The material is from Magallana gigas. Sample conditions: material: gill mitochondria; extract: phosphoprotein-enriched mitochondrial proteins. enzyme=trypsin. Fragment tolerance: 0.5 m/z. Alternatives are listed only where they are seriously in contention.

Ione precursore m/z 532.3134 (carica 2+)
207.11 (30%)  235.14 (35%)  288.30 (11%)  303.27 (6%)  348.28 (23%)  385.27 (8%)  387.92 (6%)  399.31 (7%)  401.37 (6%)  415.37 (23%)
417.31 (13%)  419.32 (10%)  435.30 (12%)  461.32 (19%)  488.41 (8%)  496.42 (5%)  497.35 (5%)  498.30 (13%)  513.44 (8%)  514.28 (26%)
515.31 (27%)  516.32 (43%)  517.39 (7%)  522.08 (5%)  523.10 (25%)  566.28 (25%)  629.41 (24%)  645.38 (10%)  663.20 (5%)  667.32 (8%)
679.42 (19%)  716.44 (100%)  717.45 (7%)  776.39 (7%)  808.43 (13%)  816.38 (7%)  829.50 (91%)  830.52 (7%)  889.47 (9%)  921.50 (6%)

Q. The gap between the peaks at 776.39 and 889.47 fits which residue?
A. The distance between the peaks is 113.08, which fits the residue mass of leucine or isoleucine (L/I), 113.08.

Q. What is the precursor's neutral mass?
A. The calculation (m/z − 1.00728) × 2 returns 1062.612 Da.

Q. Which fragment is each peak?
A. y2 +LR (288.30); y3 +I (401.37); y4 +D (516.32); y5 +I (629.41); y6 +S (716.44); y7 +I (829.50); y7^2+ (415.37); b2 +SF (235.14); b3 +I (348.28); b4 +S (435.30); b7 +IDI (776.39); b8 +L (889.47); y4-H2O (498.30); b4-H2O (417.31); b6-H2O (645.38); a2 (207.11); y4 isotope (517.39); y6 isotope (717.45); y7 isotope (830.52)

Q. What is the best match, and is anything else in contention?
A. SFISIDILR
Reliability: 99%